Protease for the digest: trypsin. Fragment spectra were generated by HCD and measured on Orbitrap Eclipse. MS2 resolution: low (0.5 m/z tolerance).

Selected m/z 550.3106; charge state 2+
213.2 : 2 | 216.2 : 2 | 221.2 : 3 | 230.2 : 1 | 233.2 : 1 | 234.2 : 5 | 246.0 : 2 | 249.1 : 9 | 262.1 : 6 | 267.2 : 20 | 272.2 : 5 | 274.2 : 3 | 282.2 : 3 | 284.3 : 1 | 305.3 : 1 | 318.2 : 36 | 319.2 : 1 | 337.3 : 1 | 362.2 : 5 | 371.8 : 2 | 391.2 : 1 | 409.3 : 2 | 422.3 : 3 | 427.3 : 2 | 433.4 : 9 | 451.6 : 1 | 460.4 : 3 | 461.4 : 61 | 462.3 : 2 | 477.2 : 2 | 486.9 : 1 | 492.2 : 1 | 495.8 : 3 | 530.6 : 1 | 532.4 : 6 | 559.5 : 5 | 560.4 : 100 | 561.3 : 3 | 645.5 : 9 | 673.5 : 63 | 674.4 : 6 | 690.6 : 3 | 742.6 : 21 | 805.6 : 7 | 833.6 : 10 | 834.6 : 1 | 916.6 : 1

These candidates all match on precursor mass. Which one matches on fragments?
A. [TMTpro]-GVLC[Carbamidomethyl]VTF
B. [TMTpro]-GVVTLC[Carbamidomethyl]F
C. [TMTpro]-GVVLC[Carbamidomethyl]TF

C fits best. Ion matches (b and y): 4 for A, 3 for B and 7 for C.

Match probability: 0.95
Peak identities: 267.2 [y2] | 427.3 [y3] | 362.2 [b1] | 461.4 [b2] | 560.4 [b3] | 673.5 [b4] | 833.6 [b5] | 249.1 [y2-H2O] | 409.3 [y3-H2O] | 433.4 [a2] | 532.4 [a3] | 645.5 [a4] | 805.6 [a5] | 462.3 [b2 M+1] | 561.3 [b3 M+1] | 674.4 [b4 M+1] | 834.6 [b5 M+1]